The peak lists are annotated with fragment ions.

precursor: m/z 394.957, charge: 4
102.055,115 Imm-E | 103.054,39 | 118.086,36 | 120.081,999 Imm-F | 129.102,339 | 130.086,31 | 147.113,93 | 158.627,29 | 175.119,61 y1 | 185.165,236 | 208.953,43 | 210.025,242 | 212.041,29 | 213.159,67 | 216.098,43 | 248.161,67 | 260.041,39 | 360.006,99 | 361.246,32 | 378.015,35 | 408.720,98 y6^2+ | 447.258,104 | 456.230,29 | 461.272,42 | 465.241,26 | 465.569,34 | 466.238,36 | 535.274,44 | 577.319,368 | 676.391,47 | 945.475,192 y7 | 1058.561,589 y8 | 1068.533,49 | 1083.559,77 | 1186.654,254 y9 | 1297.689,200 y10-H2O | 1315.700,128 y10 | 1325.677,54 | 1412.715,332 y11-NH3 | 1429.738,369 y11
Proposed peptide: FNEKLENIERER (99%)
Monoisotopic mass: 1575.8005 Da | Explained intensity: 58% | Neutral mass: 1575.799 Da | Stretches of unproven order: N7-E11

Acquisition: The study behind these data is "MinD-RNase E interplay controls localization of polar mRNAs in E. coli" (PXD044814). Material from Escherichia coli was analysed. Proteins were proteolysed with trypsin. Tandem mass spectra were obtained on Q Exactive Plus. Where isotope peaks gave a fragment's charge, it was converted to its singly charged m/z.